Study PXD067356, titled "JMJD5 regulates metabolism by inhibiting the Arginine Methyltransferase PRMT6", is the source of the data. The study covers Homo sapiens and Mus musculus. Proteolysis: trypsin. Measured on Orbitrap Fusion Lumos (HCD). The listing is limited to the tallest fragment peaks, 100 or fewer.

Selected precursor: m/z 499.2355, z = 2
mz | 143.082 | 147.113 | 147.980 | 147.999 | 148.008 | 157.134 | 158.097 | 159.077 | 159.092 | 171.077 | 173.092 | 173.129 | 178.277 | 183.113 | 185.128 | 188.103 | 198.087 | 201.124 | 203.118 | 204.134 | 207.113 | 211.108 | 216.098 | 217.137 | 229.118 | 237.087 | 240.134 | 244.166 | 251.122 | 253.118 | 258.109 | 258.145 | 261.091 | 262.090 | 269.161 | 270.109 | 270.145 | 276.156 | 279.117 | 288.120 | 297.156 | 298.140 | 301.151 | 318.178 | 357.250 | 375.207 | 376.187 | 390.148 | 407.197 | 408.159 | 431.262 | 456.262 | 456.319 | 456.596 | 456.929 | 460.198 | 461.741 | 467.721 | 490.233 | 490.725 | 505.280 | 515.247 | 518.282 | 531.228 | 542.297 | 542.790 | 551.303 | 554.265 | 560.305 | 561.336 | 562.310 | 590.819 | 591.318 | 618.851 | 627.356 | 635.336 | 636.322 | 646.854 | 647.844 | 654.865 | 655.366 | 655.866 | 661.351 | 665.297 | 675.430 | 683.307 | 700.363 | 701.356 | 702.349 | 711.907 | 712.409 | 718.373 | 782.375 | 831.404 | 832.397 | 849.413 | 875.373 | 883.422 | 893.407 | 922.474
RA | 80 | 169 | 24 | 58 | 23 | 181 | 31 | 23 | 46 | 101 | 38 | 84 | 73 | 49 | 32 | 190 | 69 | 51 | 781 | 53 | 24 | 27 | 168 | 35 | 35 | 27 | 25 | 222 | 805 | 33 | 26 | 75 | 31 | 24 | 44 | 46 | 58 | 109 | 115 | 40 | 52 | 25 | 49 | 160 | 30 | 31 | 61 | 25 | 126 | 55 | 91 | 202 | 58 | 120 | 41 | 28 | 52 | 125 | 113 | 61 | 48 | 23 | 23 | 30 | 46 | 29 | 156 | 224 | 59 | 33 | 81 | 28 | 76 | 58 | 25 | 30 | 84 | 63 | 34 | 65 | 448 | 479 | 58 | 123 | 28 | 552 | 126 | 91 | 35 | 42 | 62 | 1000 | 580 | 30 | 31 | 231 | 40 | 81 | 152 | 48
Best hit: NTVEFMEK
ID confidence: very high, 99%
Close rivals: none
Calculated mass: 996.4586 Da
Precursor mass error: -2.2 ppm
Intensity explained: 26%
Cleavages seen: 7 of 7
From protein: Centrosomal protein of 162 kDa (CEP162, Q5TB80)
Taxon: Homo sapiens
Residues the ladder does not order: none
Peak assignments: 147.113 y1, 188.103 a2, 198.087 b2-H2O, 216.098 b2, 258.145 y2-H2O, 276.156 y2, 297.156 b3-H2O, 298.140 b3-NH3, 376.187 int VEF, 390.148 int EFM-H2O, 407.197 y3, 408.159 int EFM, 490.233 precursor-H2O 2+, 490.725 precursor-NH3 2+, 554.265 y4, 665.297 y5-H2O, 683.307 y5, 782.375 y6, 883.422 y7